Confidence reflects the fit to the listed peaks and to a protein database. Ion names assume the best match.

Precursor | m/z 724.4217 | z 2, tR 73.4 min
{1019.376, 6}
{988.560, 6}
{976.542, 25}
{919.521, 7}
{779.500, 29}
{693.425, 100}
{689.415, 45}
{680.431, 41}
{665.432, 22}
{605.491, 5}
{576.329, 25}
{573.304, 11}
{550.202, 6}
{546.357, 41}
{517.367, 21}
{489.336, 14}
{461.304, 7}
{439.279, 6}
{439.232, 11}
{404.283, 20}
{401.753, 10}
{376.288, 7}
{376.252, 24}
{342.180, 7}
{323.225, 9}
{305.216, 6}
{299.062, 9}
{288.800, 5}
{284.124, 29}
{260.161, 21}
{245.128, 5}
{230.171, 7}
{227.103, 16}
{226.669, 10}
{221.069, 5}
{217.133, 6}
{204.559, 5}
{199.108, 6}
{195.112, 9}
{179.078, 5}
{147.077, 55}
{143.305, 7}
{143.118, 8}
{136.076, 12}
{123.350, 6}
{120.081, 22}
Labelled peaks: 147.077 y1+ | 260.161 y2+ | 376.252 b1+ | 489.336 b2+ | 546.357 b3+ | 693.425 b4+ | 919.521 b6+ | 976.542 b7+ | 665.432 a4+ | 199.108 internal PE-CO | 217.133 internal FP-CO | 227.103 internal PE | 245.128 internal FP | 284.124 internal PEG | 120.081 imm(F) | 305.216 cleaved tag
Best match: [TMTpro]-ALGFPEGLVIQ
Confidence in the match: 99%
Not ruled out: nothing close
PTMs: a TMTpro tag on the N-terminus
Error: -8.2 ppm
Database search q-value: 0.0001
From protein: UV excision repair protein RAD23 homolog B (RAD23B, P54727)
Location: 375-385
Protein's organism: Homo sapiens
Measured neutral mass: 1446.829 Da
Peptide ends: one end was not made by the enzyme
Residues whose order the peaks leave open: P5-E6, L8-V9

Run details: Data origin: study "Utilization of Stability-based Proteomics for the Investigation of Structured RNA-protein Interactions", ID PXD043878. Species sampled: Homo sapiens. The sample: strain: LNCaP; material: nuclear lysate. Enzymatic digestion was performed using trypsin. Measured on Orbitrap Exploris 480 (HCD).